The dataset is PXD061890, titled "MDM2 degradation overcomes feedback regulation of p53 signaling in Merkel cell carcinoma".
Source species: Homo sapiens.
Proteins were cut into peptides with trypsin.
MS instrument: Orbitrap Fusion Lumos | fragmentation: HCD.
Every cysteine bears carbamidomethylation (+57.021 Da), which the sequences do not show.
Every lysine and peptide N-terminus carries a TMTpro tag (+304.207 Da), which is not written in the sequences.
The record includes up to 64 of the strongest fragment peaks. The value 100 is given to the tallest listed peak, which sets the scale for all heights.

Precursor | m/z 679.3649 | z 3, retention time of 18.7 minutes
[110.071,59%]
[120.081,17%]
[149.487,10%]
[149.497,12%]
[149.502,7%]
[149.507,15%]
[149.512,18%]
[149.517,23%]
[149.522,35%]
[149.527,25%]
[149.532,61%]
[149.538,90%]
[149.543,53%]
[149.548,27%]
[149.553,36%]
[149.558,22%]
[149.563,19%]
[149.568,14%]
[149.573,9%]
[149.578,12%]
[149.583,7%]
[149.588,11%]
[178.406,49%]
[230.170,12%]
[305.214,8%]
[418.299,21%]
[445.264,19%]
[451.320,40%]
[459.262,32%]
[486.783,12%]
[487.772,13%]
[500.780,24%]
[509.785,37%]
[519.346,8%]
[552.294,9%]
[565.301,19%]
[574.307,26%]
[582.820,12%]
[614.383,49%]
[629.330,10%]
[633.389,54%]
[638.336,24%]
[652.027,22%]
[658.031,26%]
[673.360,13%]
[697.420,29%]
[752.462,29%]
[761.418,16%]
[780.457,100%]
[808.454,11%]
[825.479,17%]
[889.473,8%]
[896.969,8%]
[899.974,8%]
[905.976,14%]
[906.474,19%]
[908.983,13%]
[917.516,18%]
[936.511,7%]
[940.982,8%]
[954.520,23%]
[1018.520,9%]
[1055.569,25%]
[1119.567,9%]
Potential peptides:
1. ITNFHTEQM[Oxidation]YK | 99%
Molecular formula: C79[13C]14H144N18[15N]4O26S
Precursor error: +1.7 ppm
Intensity explained: 50%
Protein match: Actin-related protein 2/3 complex subunit 4 (ARPC4, P59998)
Location: 118-128
Taxon: Homo sapiens
Neutral mass: 2035.073 Da
Order taken from the database: none
Marked peaks: 110.071 -> immonium H; 120.081 -> immonium F; 305.214 -> whole tag; 418.299 -> b1; 451.320 -> y1; 459.262 -> b5^2; 500.780 -> b6-18^2; 509.785 -> b6^2; 519.346 -> b2; 565.301 -> b7-18^2; 574.307 -> b7^2; 614.383 -> y2; 629.330 -> b8-18^2; 633.389 -> b3; 638.336 -> b8^2; 658.031 -> parent-64^3; 673.360 -> parent-18^3; 697.420 -> y3-64; 752.462 -> a4; 761.418 -> y3; 780.457 -> b4; 825.479 -> y4-64; 889.473 -> y4; 917.516 -> b5; 954.520 -> y5-64; 1018.520 -> y5; 1055.569 -> y6-64; 1119.567 -> y6